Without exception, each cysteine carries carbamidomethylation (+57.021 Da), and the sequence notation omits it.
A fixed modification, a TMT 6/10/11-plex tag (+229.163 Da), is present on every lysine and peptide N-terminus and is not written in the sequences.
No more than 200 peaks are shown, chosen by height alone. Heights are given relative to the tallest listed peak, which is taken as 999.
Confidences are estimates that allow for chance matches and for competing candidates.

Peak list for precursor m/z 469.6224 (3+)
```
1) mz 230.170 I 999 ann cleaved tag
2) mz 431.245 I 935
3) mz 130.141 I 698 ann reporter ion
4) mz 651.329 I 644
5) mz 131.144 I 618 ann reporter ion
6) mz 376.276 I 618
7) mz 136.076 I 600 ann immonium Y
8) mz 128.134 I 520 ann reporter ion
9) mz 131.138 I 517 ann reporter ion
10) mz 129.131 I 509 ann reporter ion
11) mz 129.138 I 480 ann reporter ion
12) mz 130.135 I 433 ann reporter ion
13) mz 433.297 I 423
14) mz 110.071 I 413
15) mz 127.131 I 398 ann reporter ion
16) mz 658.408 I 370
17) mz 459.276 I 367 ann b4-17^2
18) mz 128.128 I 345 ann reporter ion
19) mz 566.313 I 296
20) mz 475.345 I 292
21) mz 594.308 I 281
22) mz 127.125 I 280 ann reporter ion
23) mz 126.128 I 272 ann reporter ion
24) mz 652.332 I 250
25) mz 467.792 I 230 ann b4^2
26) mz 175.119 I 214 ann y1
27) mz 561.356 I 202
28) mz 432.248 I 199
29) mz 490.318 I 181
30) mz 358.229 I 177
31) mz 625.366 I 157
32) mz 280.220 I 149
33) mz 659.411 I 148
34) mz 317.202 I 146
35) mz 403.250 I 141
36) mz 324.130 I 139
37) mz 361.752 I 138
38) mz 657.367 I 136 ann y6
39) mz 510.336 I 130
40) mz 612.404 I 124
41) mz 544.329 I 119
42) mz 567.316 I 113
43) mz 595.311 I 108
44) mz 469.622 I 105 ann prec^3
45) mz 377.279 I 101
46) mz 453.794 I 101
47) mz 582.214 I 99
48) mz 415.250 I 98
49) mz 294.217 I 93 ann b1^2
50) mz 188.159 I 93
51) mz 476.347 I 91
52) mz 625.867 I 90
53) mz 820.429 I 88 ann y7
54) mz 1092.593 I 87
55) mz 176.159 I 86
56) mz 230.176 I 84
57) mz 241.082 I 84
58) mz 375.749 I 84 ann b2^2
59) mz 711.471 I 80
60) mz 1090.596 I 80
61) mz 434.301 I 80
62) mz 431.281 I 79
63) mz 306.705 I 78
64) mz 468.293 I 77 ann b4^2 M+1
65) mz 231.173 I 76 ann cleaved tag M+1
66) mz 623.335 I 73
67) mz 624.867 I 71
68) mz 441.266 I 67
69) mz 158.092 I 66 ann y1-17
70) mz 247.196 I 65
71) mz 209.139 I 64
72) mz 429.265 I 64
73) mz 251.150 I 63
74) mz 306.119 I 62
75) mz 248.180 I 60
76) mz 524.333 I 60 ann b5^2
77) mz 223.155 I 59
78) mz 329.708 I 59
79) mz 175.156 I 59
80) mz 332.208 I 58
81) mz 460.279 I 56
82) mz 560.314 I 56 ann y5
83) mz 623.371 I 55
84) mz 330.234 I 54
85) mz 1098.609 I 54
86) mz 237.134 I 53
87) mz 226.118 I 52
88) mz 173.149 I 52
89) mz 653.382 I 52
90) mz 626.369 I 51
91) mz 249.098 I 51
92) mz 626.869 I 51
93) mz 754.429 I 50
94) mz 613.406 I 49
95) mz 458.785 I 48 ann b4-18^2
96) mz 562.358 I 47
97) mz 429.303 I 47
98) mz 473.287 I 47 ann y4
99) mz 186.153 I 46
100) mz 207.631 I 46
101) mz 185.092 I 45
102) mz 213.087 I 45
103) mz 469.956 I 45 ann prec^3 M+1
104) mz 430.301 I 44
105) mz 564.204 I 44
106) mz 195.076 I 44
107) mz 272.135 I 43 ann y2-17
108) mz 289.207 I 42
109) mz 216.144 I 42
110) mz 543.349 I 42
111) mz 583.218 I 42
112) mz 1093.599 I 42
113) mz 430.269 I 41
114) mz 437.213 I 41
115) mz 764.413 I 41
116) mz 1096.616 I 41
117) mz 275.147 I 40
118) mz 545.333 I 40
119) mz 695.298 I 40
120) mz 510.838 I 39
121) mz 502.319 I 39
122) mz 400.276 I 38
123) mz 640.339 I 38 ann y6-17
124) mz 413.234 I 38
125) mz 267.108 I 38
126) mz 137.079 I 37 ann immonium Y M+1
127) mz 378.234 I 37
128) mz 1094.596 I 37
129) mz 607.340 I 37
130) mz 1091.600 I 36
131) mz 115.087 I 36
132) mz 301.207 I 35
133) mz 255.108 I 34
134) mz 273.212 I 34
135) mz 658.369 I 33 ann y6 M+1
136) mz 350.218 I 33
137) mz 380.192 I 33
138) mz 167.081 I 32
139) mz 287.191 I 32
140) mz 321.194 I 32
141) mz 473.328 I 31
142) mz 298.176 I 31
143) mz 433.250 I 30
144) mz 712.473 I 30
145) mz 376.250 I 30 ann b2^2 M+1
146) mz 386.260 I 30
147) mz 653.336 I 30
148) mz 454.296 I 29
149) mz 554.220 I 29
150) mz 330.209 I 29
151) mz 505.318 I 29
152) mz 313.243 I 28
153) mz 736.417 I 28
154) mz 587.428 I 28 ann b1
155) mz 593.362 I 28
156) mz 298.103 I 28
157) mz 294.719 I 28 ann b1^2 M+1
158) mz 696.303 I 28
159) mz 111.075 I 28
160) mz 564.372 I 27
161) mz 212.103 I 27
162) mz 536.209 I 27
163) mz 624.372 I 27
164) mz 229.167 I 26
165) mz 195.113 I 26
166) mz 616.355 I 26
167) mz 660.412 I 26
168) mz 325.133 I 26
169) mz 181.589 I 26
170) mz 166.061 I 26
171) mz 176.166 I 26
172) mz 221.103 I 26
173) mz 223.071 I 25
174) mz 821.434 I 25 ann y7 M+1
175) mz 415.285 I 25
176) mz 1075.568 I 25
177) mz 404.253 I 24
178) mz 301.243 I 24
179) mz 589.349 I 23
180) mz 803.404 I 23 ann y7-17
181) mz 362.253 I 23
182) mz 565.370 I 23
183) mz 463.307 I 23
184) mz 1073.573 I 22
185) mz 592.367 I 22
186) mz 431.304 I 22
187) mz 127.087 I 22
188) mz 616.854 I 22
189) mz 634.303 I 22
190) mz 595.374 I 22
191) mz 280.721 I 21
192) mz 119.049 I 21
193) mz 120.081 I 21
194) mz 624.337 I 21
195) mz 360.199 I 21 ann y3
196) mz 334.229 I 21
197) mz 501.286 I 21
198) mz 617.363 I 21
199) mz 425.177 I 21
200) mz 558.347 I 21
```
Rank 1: KYPSLANR - near certain, 99%
Formula: C58[13C]8H109N15[15N]2O16
Calculated mass: 1405.8447 Da
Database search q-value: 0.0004
Observed mass: 1405.845 Da
Order not shown by the fragments: A6-N7

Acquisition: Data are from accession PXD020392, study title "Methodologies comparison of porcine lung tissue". Organism: Sus scrofa domesticus. Recorded for this sample: material: lung tissue; tmt mix: control and hydrogen sulfide inhalation lung samples; fraction: fraction 4. The enzyme used for digestion was trypsin. Recorded with HCD fragmentation (instrument: Orbitrap Fusion Lumos).